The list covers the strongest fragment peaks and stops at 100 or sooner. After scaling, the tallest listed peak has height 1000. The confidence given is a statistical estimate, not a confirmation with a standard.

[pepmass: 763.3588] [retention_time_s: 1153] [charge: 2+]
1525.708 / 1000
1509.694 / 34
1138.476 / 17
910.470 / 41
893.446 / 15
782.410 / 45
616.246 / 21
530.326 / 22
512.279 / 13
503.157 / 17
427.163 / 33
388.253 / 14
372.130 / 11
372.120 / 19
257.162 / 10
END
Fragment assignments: 388.25: y3 +LQK | 530.33: y5 +AA | 782.41: y7 +HD | 910.47: y8 +Q | 512.28: y9^2+ +I | 372.12: b3 +C[+39.9949]ID | 503.16: b4 +M | 616.25: b5 +I | 257.16: y2-H2O | 893.45: y8-NH3 | 1525.71: precursor
Interpretation: C[+39.9949]IDMIQHDAALQK [fair]

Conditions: The sample analysed here came from Akkermansia muciniphila ATCC BAA-835. Recorded for this sample: strain: ATCC BAA-835; treatment: monoculture; medium: BHI base medium; material: cell pellet; time: 24 h. Enzyme: trypsin. Spectrometer: timsTOF Pro.